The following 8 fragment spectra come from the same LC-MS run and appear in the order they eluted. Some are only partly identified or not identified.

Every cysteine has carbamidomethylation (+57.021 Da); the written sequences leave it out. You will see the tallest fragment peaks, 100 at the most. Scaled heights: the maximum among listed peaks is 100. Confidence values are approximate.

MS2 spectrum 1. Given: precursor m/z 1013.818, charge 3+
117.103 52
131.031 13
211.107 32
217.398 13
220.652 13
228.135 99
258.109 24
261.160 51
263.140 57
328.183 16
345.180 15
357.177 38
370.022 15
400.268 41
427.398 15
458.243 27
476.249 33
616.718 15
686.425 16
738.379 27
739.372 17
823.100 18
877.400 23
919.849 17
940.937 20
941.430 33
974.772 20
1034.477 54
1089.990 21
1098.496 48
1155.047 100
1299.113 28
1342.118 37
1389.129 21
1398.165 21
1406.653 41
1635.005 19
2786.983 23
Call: VQESSSILESVEGDDGEKTSSFNVDKPR
ID confidence: uncertain
Close rivals: nothing close
Marked peaks: 1155.047 [y21(2+)] | 228.135 [b2] | 1098.496 [y20(2+)] | 400.268 [y3] | 1406.653 [y26(2+)] | 357.177 [b3] | 1342.118 [y25(2+)] | 211.107 [b2-NH3] | 258.109 [int. QE] | 1398.165 [y26-NH3(2+)] | 1089.990 [y20-NH3(2+)] | 940.937 [y17(2+)]

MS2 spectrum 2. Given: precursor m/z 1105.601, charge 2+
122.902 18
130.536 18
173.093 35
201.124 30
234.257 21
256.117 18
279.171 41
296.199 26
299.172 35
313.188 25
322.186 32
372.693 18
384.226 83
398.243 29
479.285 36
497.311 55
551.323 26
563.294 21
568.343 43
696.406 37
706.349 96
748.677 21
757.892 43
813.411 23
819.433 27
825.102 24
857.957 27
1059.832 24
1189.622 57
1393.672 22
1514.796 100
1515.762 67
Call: VVNALAQPIDGKGQIPASEFR
ID confidence: probable
Close rivals: nothing close
Elemental formula: C98H160N28O30 | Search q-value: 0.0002
Marked peaks: 1514.796 [y14] | 706.349 [y6] | 384.226 [b4] | 1189.622 [y11] | 497.311 [b5] | 568.343 [b6] | 757.892 [y14(2+)] | 696.406 [b7] | 299.172 [int. NAL] | 322.186 [y2] | 819.433 [y7] | 551.323 [b6-NH3] | 313.188 [b3] | 813.411 [y15-NH3(2+)]

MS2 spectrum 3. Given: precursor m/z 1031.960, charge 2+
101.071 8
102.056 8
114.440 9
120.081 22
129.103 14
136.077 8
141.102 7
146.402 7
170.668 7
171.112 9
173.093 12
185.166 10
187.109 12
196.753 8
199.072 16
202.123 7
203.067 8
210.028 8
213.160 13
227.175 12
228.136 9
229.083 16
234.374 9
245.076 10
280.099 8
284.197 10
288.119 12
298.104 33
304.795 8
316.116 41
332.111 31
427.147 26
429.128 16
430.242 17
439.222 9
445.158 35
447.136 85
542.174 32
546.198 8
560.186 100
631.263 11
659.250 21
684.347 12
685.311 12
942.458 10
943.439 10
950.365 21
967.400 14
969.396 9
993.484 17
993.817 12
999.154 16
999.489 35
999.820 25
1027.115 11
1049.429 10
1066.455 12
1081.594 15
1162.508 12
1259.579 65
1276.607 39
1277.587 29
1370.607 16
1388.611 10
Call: [Acetyl]-ADSEDVQPLVCDNGSGMVK
ID confidence: probable
Close rivals: nothing close
Elemental formula: C83H135N23O34S2 | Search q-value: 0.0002
Marked peaks: 560.186 [b5] | 447.136 [int. DSED] | 1259.579 [y12-NH3] | 316.116 [b3] | 1276.607 [y12] | 445.158 [b4] | 298.104 [b3-H2O] | 542.174 [b5-H2O] | 332.111 [int. DSE] | 427.147 [b4-H2O] | 659.250 [b6] | 229.083 [b2] | 129.103 [y1-H2O] | 967.400 [y9] | 213.160 [int. LV] | 288.119 [a3] | 631.263 [a6] | 185.166 [int. LV-CO] | 245.076 [int. ED] | 228.136 [int. VQ] | 101.071 [immonium Q] | 203.067 [int. DS] | 102.056 [immonium E]

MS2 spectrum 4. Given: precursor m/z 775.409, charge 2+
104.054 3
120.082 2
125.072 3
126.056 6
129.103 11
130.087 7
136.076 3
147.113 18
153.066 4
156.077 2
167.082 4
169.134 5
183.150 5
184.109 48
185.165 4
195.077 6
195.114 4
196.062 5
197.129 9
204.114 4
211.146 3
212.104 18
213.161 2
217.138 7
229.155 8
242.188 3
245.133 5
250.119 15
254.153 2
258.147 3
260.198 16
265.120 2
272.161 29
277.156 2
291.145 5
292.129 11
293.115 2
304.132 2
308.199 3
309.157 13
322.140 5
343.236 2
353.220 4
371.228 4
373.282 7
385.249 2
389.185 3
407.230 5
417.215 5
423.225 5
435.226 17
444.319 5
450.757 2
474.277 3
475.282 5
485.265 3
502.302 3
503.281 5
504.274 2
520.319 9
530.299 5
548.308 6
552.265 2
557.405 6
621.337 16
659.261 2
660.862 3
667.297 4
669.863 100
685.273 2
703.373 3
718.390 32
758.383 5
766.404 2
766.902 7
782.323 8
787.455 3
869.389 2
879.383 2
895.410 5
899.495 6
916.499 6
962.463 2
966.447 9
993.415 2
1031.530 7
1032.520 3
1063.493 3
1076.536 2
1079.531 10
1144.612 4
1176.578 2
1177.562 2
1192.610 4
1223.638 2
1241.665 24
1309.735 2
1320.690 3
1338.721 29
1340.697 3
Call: NPPPLDEDDIALLK
ID confidence: secure
Close rivals: nothing close
Elemental formula: C69H112N16O24 | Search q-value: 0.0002
Marked peaks: 669.863 [y12(2+)] | 184.109 [a2] | 718.390 [y13(2+)] | 1338.721 [y12] | 1241.665 [y11] | 147.113 [y1] | 212.104 [b2] | 621.337 [y11(2+)] | 260.198 [y2] | 309.157 [b3] | 292.129 [b3-NH3] | 129.103 [y1-H2O] | 766.902 [precursor-NH3(2+)] | 1031.530 [y9] | 130.087 [y1-NH3] | 373.282 [y3] | 195.077 [b2-NH3] | 557.405 [y5] | 916.499 [y8] | 444.319 [y4] | 423.225 [int. PPLD] | 183.150 [int. PL-CO] | 291.145 [b3-H2O] | 1144.612 [y10] | 195.114 [int. PP] | 667.297 [int. PPLDED] | 211.146 [int. PL] | 308.199 [int. PPL] | 787.455 [y7] | 242.188 [y2-H2O] | 660.862 [y12-H2O(2+)] | 389.185 [b4-NH3] | 993.415 [b9] | 685.273 [int. PLDEDD] | 766.404 [precursor-H2O(2+)] | 552.265 [int. PPLDE]

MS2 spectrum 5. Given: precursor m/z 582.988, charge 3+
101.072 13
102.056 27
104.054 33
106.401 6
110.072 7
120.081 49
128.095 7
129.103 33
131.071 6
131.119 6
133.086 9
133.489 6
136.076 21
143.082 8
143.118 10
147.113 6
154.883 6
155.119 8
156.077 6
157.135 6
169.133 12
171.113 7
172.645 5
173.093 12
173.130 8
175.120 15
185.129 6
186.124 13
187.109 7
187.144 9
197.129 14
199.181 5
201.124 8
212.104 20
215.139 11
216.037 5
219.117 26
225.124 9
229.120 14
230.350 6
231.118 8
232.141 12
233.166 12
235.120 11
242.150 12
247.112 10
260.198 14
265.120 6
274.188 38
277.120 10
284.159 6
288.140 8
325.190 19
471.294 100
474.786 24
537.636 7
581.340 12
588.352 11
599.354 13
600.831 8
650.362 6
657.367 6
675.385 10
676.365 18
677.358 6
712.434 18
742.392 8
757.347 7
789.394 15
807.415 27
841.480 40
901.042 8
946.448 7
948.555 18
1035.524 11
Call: GKTLFEMVELQPNLK
ID confidence: secure
Close rivals: nothing close
Elemental formula: C79H131N19O23S | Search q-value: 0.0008
Marked peaks: 471.294 [y4] | 120.081 [immonium F] | 841.480 [y7] | 129.103 [y1-H2O] | 104.054 [immonium M] | 102.056 [immonium E] | 807.415 [b7] | 325.190 [int. PNL] | 676.365 [b6] | 712.434 [y6] | 789.394 [b7-H2O] | 260.198 [y2] | 186.124 [b2] | 599.354 [y5] | 101.072 [immonium Q] | 1035.524 [b9] | 147.113 [y1]

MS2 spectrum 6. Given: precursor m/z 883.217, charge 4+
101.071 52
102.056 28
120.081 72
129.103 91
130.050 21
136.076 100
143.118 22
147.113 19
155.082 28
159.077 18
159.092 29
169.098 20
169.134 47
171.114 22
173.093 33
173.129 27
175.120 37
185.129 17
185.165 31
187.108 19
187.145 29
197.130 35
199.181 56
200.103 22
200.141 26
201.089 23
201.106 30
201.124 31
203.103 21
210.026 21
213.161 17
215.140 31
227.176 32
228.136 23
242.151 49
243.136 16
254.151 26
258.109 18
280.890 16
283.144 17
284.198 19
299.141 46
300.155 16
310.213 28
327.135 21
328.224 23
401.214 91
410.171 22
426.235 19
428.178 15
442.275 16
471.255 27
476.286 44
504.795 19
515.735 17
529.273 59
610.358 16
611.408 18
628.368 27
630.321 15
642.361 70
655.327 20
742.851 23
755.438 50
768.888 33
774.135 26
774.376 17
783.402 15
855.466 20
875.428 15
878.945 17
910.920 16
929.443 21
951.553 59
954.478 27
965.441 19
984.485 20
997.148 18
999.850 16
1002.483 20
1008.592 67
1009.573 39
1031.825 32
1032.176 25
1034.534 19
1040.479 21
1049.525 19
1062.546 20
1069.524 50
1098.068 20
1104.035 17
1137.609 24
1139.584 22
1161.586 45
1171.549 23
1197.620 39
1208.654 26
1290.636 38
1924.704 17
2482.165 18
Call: LLTLGLIDPHDSISHPAGVADAQAEGPVLLQPER
ID confidence: probable
Close rivals: nothing close
Elemental formula: C156H253N43O50 | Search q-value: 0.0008
Marked peaks: 401.214 [y3] | 642.361 [y5] | 1008.592 [y9] | 951.553 [y8] | 529.273 [y4] | 199.181 [a2] | 101.071 [immonium Q] | 755.438 [y6] | 1161.586 [b23(2+)] | 476.286 [y8(2+)] | 175.120 [y1] | 227.176 [b2] | 310.213 [b3-H2O] | 102.056 [immonium E] | 254.151 [int. GPV] | 1208.654 [y11] | 1137.609 [y10] | 228.136 [int. AGV] | 328.224 [b3] | 1139.584 [y33(3+)] | 1062.546 [y21-H2O(2+)] | 855.466 [b16(2+)] | 504.795 [y9(2+)] | 284.198 [int. LGL] | 258.109 [int. ADA] | 611.408 [b6]

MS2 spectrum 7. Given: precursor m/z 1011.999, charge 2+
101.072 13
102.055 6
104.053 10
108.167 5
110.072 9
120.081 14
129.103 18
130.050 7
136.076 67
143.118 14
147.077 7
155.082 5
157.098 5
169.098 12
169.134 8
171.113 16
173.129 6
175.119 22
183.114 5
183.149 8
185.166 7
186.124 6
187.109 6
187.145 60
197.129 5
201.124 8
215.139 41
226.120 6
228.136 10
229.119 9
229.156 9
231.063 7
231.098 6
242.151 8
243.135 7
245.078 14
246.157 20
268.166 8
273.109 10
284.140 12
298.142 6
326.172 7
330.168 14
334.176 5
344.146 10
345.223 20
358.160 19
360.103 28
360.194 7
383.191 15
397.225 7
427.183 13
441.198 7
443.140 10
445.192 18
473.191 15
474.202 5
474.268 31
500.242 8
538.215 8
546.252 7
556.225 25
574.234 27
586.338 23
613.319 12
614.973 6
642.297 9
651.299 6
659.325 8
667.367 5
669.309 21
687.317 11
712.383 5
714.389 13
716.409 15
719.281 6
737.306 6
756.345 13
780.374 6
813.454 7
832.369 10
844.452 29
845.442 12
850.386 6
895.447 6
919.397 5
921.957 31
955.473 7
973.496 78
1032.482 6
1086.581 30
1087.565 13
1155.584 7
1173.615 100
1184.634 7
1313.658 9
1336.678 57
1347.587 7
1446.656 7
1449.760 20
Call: TLDDELYSIEQEIEVAR
ID confidence: secure
Close rivals: nothing close
Elemental formula: C87H139N21O34 | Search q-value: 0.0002
Marked peaks: 1173.615 [y10] | 973.496 [y8] | 136.076 [immonium Y] | 187.145 [a2] | 1336.678 [y11] | 215.139 [b2] | 474.268 [y4] | 1086.581 [y9] | 844.452 [y7] | 360.103 [int. DDE] | 574.234 [b5] | 556.225 [b5-H2O] | 175.119 [y1] | 669.309 [b6-H2O] | 246.157 [y2] | 345.223 [y3] | 1449.760 [y12] | 358.160 [int. DEL] | 445.192 [b4] | 171.113 [int. VA] | 473.191 [int. LDDE] | 330.168 [b3] | 245.078 [int. DE] | 143.118 [int. VA-CO] | 427.183 [b4-H2O] | 101.072 [immonium Q] | 687.317 [b6] | 344.146 [int. LDD] | 832.369 [b7-H2O] | 229.119 [int. LD] | 201.124 [int. SI] | 659.325 [a6] | 231.063 [int. DD] | 243.135 [int. EL] | 955.473 [y8-H2O] | 173.129 [int. SI-CO] | 102.055 [immonium E] | 1032.482 [b9-H2O] | 850.386 [b7] | 919.397 [b8-H2O] | 183.114 [int. SI-H2O] | 197.129 [b2-H2O]

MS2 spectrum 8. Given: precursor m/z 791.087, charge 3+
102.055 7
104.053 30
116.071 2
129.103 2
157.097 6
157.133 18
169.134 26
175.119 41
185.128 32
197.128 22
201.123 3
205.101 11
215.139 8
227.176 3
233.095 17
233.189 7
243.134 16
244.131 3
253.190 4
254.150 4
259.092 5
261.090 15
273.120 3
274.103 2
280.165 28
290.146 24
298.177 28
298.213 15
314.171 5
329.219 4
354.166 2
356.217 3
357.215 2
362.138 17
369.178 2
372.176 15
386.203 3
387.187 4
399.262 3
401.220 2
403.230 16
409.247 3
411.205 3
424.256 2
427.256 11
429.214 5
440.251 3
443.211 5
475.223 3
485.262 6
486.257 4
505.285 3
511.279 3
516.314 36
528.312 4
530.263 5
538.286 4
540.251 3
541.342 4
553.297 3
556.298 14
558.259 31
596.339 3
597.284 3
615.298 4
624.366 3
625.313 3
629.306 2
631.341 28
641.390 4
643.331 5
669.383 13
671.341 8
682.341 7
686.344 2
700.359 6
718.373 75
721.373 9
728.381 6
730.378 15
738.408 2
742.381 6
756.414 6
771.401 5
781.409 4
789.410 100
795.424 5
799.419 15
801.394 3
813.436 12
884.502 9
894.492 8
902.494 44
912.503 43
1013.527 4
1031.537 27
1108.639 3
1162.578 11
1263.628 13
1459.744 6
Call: ALLEELSGVPVTMEIASDLLDR
ID confidence: secure
Close rivals: nothing close
Elemental formula: C103H175N25O36S | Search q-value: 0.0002
Marked peaks: 789.410 [y7] | 718.373 [y6] | 902.494 [y8] | 912.503 [b9] | 175.119 [y1] | 516.314 [y4] | 185.128 [b2] | 558.259 [int. PVTME] | 104.053 [immonium M] | 298.177 [int. PVT] | 280.165 [int. PVT-H2O] | 631.341 [y5] | 1031.537 [y9] | 169.134 [int. VP-CO] | 290.146 [y2] | 197.128 [int. VP] | 157.133 [a2] | 233.095 [int. TM] | 362.138 [int. TME] | 403.230 [y3] | 243.134 [int. LE] | 298.213 [b3] | 261.090 [int. ME] | 730.378 [y13(2+)] | 372.176 [int. LEE] | 799.419 [y15-H2O(2+)] | 556.298 [b5] | 669.383 [b6] | 1263.628 [y11] | 813.436 [b8] | 1162.578 [y10] | 205.101 [int. TM-CO] | 427.256 [b4] | 721.373 [y13-H2O(2+)] | 894.492 [b9-H2O] | 215.139 [int. LE-CO] | 671.341 [int. PVTMEI] | 102.055 [immonium E] | 1459.744 [y13] | 157.097 [int. GV] | 756.414 [b7] | 700.359 [y6-H2O] | 485.262 [int. LLEE] | 771.401 [y7-H2O] | 429.214 [int. PVTM] | 795.424 [b8-H2O] | 259.092 [int. EE] | 314.171 [int. EIA] | 1013.527 [y9-H2O] | 254.150 [int. GVP] | 641.390 [a6] | 538.286 [b5-H2O] | 387.187 [int. ELSG] | 201.123 [int. LS] | 273.120 [y2-NH3] | 244.131 [int. SGV] | 386.203 [y3-NH3] | 356.217 [int. LLE] | 409.247 [b4-H2O] | 475.223 [int. TMEI] | 227.176 [int. LL] | 399.262 [a4] | 738.408 [b7-H2O] | 129.103 [int. GV-CO] | 357.215 [int. LSGV] | 354.166 [int. LEE-H2O] | 274.103 [int. ASD]

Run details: Organism of origin: Marchantia polymorpha. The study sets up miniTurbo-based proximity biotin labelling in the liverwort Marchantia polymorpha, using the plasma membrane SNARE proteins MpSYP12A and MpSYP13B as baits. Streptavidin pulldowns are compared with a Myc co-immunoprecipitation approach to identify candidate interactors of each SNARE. Peptides were produced with trypsin as the protease. The instrument in this experiment was Q Exactive; ions were fragmented by HCD.